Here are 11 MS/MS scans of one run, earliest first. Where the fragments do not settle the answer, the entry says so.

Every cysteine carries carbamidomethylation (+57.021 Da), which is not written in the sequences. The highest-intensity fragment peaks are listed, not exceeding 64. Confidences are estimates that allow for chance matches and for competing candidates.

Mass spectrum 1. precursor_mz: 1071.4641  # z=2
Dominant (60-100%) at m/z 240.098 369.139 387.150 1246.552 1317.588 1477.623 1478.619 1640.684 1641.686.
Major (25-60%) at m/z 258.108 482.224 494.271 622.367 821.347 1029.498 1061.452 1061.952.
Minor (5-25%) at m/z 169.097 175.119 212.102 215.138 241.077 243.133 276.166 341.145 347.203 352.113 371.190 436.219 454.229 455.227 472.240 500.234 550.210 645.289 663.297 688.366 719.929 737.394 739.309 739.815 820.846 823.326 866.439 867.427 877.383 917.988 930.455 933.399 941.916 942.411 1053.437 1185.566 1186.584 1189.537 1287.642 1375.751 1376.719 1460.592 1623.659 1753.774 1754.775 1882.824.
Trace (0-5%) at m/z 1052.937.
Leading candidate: EQEIYCAGCYEDKFATR at M+2 [secure]
Molecular formula: C91H134N24O32S2; Theoretical neutral mass: 2138.9037 Da; Neutral mass: 2140.914 Da (M+2 peak); Residues whose order the peaks leave open: E1-Q2
Ion assignments: [(175.119, "y1 +R"), (276.166, "y2 +T"), (347.203, "y3 +A"), (494.271, "y4 +F"), (622.367, "y5 +K"), (737.394, "y6 +D"), (866.439, "y7 +E"), (1029.498, "y8 +Y"), (1189.537, "y9 +C"), (1246.552, "y10 +G"), (1317.588, "y11 +A"), (1477.623, "y12 +C"), (739.309, "y12^2"), (1640.684, "y13 +Y"), (820.846, "y13^2"), (1753.774, "y14 +I"), (877.383, "y14^2"), (1882.824, "y15 +E"), (941.916, "y15^2"), (258.108, "b2 +EQ"), (387.150, "b3 +E"), (500.234, "b4 +I"), (663.297, "b5 +Y"), (823.326, "b6 +C"), (1460.592, "y12-NH3"), (1623.659, "y13-NH3"), (933.399, "y15-NH3^2"), (240.098, "b2-H2O"), (369.139, "b3-H2O"), (482.224, "b4-H2O"), (645.289, "b5-H2O"), (472.240, "a4"), (1061.452, "precursor-H2O^2"), (1061.952, "precursor-NH3^2"), (215.138, "int. EI-CO"), (243.133, "int. EI"), (371.190, "int. QEI"), (739.815, "y12^2+i"), (821.347, "y13^2+i"), (942.411, "y15^2+i"), (1478.619, "y12+i"), (1641.686, "y13+i"), (1754.775, "y14+i")]

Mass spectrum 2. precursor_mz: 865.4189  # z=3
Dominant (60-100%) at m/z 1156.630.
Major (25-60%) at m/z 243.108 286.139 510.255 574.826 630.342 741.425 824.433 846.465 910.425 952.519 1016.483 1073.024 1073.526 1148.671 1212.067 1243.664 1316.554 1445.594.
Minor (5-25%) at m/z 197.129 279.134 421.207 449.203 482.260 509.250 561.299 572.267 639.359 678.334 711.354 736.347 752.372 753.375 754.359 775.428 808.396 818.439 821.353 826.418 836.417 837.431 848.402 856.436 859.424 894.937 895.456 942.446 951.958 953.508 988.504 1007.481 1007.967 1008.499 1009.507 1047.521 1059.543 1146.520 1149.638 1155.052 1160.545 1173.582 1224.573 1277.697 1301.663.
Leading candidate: GIDYLENHCVDEPVKLCEFKK at M+1 [secure]
Molecular formula: C114H177N29O36S2; Theoretical neutral mass: 2592.2352 Da; Source protein: Uncharacterized protein (A0A7M7QY84); Neutral mass: 2593.235 Da (M+1 peak); Residues whose order the peaks leave open: G1-I2, C9-D11, P13-V14, C17-K21
Ion assignments: [(711.354, "y5"), (824.433, "y6 +L"), (952.519, "y7 +K"), (574.826, "y9^2 +PV"), (1277.697, "y10 +E"), (639.359, "y10^2"), (826.418, "y13^2 +CVD"), (894.937, "y14^2 +H"), (951.958, "y15^2 +N"), (1016.483, "y16^2 +E"), (1073.024, "y17^2 +L"), (1212.067, "y19^2 +DY"), (286.139, "b3 +GID"), (449.203, "b4 +Y"), (942.446, "b8"), (1316.554, "b11 +CVD"), (1445.594, "b12 +E"), (821.353, "b14^2 +PV"), (630.342, "y10-H2O^2"), (1007.481, "y16-H2O^2"), (1007.967, "y16-NH3^2"), (421.207, "a4"), (859.424, "precursor-NH3^3"), (1073.526, "y17^2+i")]

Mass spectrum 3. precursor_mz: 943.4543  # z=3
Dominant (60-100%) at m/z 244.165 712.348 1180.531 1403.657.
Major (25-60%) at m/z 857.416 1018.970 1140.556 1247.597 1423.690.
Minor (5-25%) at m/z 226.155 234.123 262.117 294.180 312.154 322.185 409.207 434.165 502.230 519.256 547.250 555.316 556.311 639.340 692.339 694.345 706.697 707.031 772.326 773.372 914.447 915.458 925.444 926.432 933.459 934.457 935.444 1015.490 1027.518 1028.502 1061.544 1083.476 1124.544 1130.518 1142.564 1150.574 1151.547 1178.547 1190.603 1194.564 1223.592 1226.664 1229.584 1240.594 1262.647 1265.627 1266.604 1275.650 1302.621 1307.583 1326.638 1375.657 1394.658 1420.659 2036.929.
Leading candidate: NFDGLPPERDVYPPVDAGNSMPVDPK at M+2 [probable]
Molecular formula: C125H188N32O41S; Theoretical neutral mass: 2825.3330 Da; Source protein: RRM domain-containing protein (A0A7M7QUH8); Neutral mass: 2827.341 Da (M+2 peak); Residues whose order the peaks leave open: N1-F2, D3-G4, P6-V11, A17-M21, P22-D24, P25-K26
Ion assignments: [(244.165, "y2 +PK"), (555.316, "y5 +PVD"), (1015.490, "y10"), (1130.518, "y11 +D"), (1229.584, "y12 +V"), (1326.638, "y13 +P"), (1423.690, "y14 +P"), (712.348, "y14^2"), (1140.556, "y21^2"), (262.117, "b2 +NF"), (434.165, "b4 +DG"), (547.250, "b5 +L"), (1240.594, "b11"), (1403.657, "b12 +Y"), (226.155, "y2-H2O"), (926.432, "y9-H2O"), (2036.929, "b19-NH3"), (1018.970, "b19-NH3^2"), (234.123, "a2"), (519.256, "a5"), (1375.657, "a12"), (294.180, "int. PPV"), (312.154, "int. PVD"), (409.207, "int. PPVD")]

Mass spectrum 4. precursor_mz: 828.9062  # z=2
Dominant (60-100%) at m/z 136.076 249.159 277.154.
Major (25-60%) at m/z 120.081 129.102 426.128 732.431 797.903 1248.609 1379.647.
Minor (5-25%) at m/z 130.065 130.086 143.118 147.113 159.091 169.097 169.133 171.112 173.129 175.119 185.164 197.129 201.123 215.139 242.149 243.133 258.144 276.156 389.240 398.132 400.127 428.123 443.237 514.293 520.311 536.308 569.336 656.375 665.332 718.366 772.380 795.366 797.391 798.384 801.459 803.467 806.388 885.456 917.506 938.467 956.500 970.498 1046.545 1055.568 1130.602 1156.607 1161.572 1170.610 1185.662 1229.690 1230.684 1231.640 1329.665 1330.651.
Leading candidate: YLMSDENAPVFLEK at M+1 [secure]
Molecular formula: C75H114N16O24S; Theoretical neutral mass: 1654.7913 Da; Neutral mass: 1655.798 Da (M+1 peak); Residues whose order the peaks leave open: Y1-L2, P9-V10
Ion assignments: [(147.113, "y1 +K"), (276.156, "y2 +E"), (389.240, "y3 +L"), (536.308, "y4 +F"), (732.431, "y6 +PV"), (803.467, "y7 +A"), (917.506, "y8 +N"), (1046.545, "y9 +E"), (1161.572, "y10 +D"), (1248.609, "y11 +S"), (1379.647, "y12 +M"), (277.154, "b2 +YL"), (129.102, "y1-H2O"), (130.086, "y1-NH3"), (258.144, "y2-H2O"), (249.159, "a2"), (169.097, "int. AP"), (169.133, "int. PV-CO"), (197.129, "int. PV"), (215.139, "int. LE-CO"), (243.133, "int. LE"), (120.081, "imm. F"), (136.076, "imm. Y")]

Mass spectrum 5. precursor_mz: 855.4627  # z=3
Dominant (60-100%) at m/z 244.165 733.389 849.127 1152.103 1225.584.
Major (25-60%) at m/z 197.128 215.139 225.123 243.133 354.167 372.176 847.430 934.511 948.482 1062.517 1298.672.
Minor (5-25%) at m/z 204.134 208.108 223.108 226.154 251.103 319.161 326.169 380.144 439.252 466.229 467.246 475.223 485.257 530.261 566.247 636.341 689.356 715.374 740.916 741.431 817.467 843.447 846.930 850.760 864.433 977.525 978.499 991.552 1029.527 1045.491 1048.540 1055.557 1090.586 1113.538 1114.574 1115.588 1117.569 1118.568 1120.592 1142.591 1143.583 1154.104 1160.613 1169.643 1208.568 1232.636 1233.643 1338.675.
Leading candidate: QPVEELPERGPVAALIYWRDPK at M+1 [probable]
Molecular formula: C118H183N31O33; Theoretical neutral mass: 2562.3595 Da; Source protein: Reticulon-like protein (A0A7M7QD60); Neutral mass: 2563.366 Da (M+1 peak); Residues whose order the peaks leave open: Q1-P2, V3-E4, E5-L6, P7-P11, V12-A14, Y17-D20, P21-K22
Ion assignments: [(244.165, "y2 +PK"), (864.433, "y6"), (977.525, "y7 +I"), (1090.586, "y8 +L"), (934.511, "y16^2"), (1055.557, "y18^2 +EL"), (1169.643, "y20^2 +VE"), (1232.636, "b11"), (1160.613, "b20^2"), (226.154, "y2-H2O"), (208.108, "b2-H2O"), (566.247, "b5-NH3"), (1117.569, "b10-H2O"), (1118.568, "b10-NH3"), (1152.103, "b20-NH3^2"), (849.127, "precursor-H2O^3"), (326.169, "int. PVE"), (354.167, "int. EEL-H2O"), (372.176, "int. EEL"), (636.341, "int. PERGPV"), (1233.643, "b11+i")]

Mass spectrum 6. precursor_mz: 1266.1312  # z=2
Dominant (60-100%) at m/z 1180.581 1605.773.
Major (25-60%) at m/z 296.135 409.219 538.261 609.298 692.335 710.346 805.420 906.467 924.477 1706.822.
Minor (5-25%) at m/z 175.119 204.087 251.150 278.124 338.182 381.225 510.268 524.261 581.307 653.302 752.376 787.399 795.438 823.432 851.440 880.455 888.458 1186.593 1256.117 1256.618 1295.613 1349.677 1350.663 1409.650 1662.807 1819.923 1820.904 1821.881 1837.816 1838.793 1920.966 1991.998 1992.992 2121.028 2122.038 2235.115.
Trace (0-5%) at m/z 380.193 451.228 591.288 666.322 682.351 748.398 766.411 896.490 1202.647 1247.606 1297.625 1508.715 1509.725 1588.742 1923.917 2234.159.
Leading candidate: SAHLEATLTPVNDPTMVVEWYR at M+2 [secure]
Molecular formula: C113H173N29O35S; Theoretical neutral mass: 2528.2370 Da; Neutral mass: 2530.248 Da (M+2 peak); Residues whose order the peaks leave open: S1-H3, P14-M16
Ion assignments: [(175.119, "y1 +R"), (338.182, "y2 +Y"), (524.261, "y3 +W"), (653.302, "y4 +E"), (752.376, "y5 +V"), (851.440, "y6 +V"), (1180.581, "y9 +PTM"), (1295.613, "y10 +D"), (1409.650, "y11 +N"), (1508.715, "y12 +V"), (1605.773, "y13 +P"), (1706.822, "y14 +T"), (1920.966, "y16 +TL"), (1991.998, "y17 +A"), (2121.028, "y18 +E"), (296.135, "b3 +SAH"), (409.219, "b4 +L"), (538.261, "b5 +E"), (609.298, "b6 +A"), (710.346, "b7 +T"), (823.432, "b8 +L"), (924.477, "b9 +T"), (1349.677, "b13"), (1588.742, "y13-NH3"), (278.124, "b3-H2O"), (591.288, "b6-H2O"), (692.335, "b7-H2O"), (805.420, "b8-H2O"), (906.467, "b9-H2O"), (381.225, "a4"), (510.268, "a5"), (581.307, "a6"), (682.351, "a7"), (795.438, "a8"), (1256.117, "precursor-H2O^2"), (1256.618, "precursor-NH3^2"), (251.150, "int. HL"), (380.193, "int. HLE"), (451.228, "int. AHLE"), (1509.725, "y12+i"), (1992.992, "y17+i"), (2122.038, "y18+i")]

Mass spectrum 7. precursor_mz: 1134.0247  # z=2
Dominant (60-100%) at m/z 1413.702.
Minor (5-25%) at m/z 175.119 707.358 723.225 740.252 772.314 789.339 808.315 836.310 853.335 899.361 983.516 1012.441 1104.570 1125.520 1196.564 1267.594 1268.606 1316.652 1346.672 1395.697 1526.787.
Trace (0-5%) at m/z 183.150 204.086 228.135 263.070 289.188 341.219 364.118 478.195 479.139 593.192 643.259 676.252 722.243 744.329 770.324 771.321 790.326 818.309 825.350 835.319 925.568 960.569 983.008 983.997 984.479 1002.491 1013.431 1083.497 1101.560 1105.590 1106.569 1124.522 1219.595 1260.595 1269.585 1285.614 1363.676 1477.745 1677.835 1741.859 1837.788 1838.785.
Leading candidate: M(+15.99)DTDNFLPPDSCGGVELLAAK at M+1 [secure]
Molecular formula: C96H152N24O35S2; Theoretical neutral mass: 2265.0293 Da; Source protein: V-type proton ATPase subunit E (100115358, A0A7M7GG68); Neutral mass: 2266.035 Da (M+1 peak); Residues whose order the peaks leave open: M1-D2, S11-L18, A19-K21
Ion assignments: [(289.188, "y3 +AAK"), (1104.570, "y11"), (1219.595, "y12 +D"), (1316.652, "y13 +P"), (1413.702, "y14 +P"), (707.358, "y14^2"), (1526.787, "y15 +L"), (1002.491, "y19^2"), (263.070, "b2 +M(+15.99)D"), (364.118, "b3 +T"), (479.139, "b4 +D"), (593.192, "b5 +N"), (740.252, "b6 +F"), (853.335, "b7 +L"), (1395.697, "y14-H2O"), (722.243, "b6-H2O"), (723.225, "b6-NH3"), (789.339, "b7-CH4SO"), (835.319, "b7-H2O"), (836.310, "b7-NH3"), (825.350, "a7"), (1124.522, "precursor-H2O^2"), (478.195, "int. TDNF")]

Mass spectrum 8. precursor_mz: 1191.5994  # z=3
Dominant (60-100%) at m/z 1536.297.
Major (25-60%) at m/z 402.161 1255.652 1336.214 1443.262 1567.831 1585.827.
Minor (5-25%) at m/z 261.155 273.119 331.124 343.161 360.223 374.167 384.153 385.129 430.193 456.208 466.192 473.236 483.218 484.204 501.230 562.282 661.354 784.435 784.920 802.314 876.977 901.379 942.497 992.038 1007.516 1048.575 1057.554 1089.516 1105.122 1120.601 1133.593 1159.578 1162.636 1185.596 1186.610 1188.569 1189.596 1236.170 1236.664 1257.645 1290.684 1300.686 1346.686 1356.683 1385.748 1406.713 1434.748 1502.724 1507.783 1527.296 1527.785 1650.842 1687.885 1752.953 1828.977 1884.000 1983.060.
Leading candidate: ASNEVGEDVAEFDLLVMGKPSKPTGPLEVSDVNK at M+1 [secure]
Molecular formula: C155H251N39O55S; Theoretical neutral mass: 3570.7763 Da; Neutral mass: 3571.776 Da (M+1 peak); Residues whose order the peaks leave open: A1-N3, G18-K19, P20-K22, P23-T24, G25-E28, S30-D31, N33-K34
Ion assignments: [(261.155, "y2 +NK"), (360.223, "y3 +V"), (562.282, "y5 +SD"), (661.354, "y6 +V"), (1057.554, "y10"), (1255.652, "y12 +PT"), (1567.831, "y15 +PSK"), (784.435, "y15^2"), (1752.953, "y17 +GK"), (876.977, "y17^2"), (1884.000, "y18 +M"), (942.497, "y18^2"), (1983.060, "y19 +V"), (992.038, "y19^2"), (1048.575, "y20^2 +L"), (1105.122, "y21^2 +L"), (1162.636, "y22^2 +D"), (1236.170, "y23^2 +F"), (1300.686, "y24^2 +E"), (1336.214, "y25^2 +A"), (1385.748, "y26^2 +V"), (1443.262, "y27^2 +D"), (1507.783, "y28^2 +E"), (1536.297, "y29^2 +G"), (1585.827, "y30^2 +V"), (273.119, "b3 +ASN"), (402.161, "b4 +E"), (501.230, "b5 +V"), (802.314, "b8 +GED"), (901.379, "b9 +V"), (1434.748, "y27-NH3^2"), (1527.296, "y29-H2O^2"), (1527.785, "y29-NH3^2"), (384.153, "b4-H2O"), (385.129, "b4-NH3"), (483.218, "b5-H2O"), (484.204, "b5-NH3"), (374.167, "a4"), (473.236, "a5"), (1185.596, "precursor-NH3^3"), (331.124, "int. SNE"), (343.161, "int. NEV"), (430.193, "int. SNEV"), (1236.664, "y23^2+i")]

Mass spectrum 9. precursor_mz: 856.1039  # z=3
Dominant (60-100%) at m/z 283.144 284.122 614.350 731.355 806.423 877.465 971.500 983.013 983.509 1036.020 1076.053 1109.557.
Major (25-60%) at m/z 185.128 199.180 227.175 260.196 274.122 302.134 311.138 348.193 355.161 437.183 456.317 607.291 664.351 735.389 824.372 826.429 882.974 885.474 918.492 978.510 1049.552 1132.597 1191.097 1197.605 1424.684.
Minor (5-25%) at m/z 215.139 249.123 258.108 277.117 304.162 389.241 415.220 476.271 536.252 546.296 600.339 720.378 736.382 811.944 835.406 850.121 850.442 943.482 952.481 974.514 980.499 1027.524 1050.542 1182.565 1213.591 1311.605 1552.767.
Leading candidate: ATELWEAIVKLETEKYDLEER at M+1 [secure]
Molecular formula: C115H181N27O39; Theoretical neutral mass: 2564.3010 Da; Neutral mass: 2565.290 Da (M+1 peak); Residues whose order the peaks leave open: A1-E3, V9-K10, T13-E14, Y16-D17, L18-E19, E20-R21
Ion assignments: [(304.162, "y2 +ER"), (546.296, "y4 +LE"), (824.372, "y6 +YD"), (952.481, "y7 +K"), (1182.565, "y9 +TE"), (1311.605, "y10 +E"), (1424.684, "y11 +L"), (826.429, "y13^2 +VK"), (882.974, "y14^2 +I"), (918.492, "y15^2 +A"), (983.013, "y16^2 +E"), (1076.053, "y17^2 +W"), (1132.597, "y18^2 +L"), (302.134, "b3 +ATE"), (415.220, "b4 +L"), (284.122, "b3-H2O"), (983.509, "y16^2+i")]

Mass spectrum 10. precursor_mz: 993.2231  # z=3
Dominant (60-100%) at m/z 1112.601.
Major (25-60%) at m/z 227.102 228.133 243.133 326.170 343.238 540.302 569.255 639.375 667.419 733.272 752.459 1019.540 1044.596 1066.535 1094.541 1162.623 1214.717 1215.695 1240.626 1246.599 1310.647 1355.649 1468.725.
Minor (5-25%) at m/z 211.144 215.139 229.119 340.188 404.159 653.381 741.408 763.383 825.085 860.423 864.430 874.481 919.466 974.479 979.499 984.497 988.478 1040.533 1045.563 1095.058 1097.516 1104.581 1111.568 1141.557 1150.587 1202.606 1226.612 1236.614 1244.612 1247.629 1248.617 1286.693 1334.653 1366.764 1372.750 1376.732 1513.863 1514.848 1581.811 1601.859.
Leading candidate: LPEVTLVPLNEDAAFEIELSKPNIPVK at M+2 [probable]
Molecular formula: C137H223N31O42; Theoretical neutral mass: 2974.6267 Da; Neutral mass: 2976.647 Da (M+2 peak); Residues whose order the peaks leave open: L1-P2, V4-T5, P8-A14, F15-K21, P22-I24, P25-K27
Ion assignments: [(343.238, "y3 +PVK"), (667.419, "y6 +PNI"), (1513.863, "y13"), (1112.601, "y20^2"), (211.144, "b2 +LP"), (340.188, "b3 +E"), (540.302, "b5 +VT"), (653.381, "b6 +L"), (752.459, "b7 +V")]

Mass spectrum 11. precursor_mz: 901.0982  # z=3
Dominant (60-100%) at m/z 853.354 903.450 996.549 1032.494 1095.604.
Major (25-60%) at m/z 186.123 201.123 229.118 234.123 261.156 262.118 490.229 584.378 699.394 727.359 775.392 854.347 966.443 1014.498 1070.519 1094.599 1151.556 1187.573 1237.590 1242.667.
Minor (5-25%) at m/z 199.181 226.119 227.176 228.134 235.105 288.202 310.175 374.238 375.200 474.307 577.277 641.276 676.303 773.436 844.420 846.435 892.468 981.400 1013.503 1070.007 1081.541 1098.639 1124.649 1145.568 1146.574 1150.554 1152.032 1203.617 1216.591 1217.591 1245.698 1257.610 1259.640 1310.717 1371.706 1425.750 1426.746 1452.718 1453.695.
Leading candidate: GLNNYEFILDFHSAIIPDESDYK at M+1 [uncertain]; or GLN(+0.98)NYEFILDFHSAIIPDESDYK [outside chance]; or GLNN(+0.98)YEFILDFHSAIIPDESDYK [outside chance]
Neutral mass: 2700.273 Da (M+1 peak)
Ion assignments, assuming the first: [(310.175, "y2 +YK"), (641.276, "y5 +ESD"), (853.354, "y7 +PD"), (966.443, "y8 +I"), (1150.554, "y10 +AI"), (1237.590, "y11 +S"), (1070.007, "y18^2"), (1151.556, "y19^2 +Y")]

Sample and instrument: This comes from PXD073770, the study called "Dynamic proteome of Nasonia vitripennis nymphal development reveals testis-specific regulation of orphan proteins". Taxonomy: Nasonia vitripennis. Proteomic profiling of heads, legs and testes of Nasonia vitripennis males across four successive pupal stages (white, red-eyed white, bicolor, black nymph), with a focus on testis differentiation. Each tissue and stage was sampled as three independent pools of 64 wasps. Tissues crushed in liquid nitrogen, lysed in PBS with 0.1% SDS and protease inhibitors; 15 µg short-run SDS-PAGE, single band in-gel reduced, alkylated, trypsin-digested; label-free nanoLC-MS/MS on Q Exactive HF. The digestion used trypsin. Mass spectrometer: Q Exactive HF.